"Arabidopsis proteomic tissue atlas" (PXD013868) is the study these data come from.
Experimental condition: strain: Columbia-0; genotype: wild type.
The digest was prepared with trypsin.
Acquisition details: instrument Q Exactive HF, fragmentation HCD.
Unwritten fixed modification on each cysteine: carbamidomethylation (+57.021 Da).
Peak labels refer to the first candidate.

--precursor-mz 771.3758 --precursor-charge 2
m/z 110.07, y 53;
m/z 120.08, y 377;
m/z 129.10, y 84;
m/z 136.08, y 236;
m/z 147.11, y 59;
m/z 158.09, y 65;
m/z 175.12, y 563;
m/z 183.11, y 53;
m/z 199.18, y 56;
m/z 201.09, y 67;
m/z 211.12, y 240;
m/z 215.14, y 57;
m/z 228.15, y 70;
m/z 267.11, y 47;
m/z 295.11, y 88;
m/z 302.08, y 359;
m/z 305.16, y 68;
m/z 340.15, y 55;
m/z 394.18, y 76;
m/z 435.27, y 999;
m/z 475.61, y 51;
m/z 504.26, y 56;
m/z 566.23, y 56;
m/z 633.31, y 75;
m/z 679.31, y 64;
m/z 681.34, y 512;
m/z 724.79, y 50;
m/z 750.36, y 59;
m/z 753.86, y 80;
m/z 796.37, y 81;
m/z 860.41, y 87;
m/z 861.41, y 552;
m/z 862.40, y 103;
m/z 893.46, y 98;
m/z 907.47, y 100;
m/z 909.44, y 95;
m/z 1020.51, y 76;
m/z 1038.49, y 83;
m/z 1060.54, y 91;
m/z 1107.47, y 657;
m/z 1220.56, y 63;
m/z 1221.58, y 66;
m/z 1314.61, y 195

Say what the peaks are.
175.12 y1+ | 435.27 y3+ | 681.34 y5+ | 796.37 y6+ | 909.44 y7+ | 1038.49 y8+ | 1314.61 y10+ | 228.15 b2+ | 504.26 b4+ | 633.31 b5+ | 861.41 b7+ | 1107.47 b9+ | 1220.56 b10+ | 158.09 y1-NH3+ | 305.16 y2-NH3+ | 211.12 b2-NH3+ | 120.08 Imm-F

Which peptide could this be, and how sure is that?
#1 ARFEELN[Deamidated]MDLFR (99%)

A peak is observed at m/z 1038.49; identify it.
The ion y8+ gives the peak at m/z 1038.49; it corresponds to the last 8 residues (ELNMDLFR), charge 1+.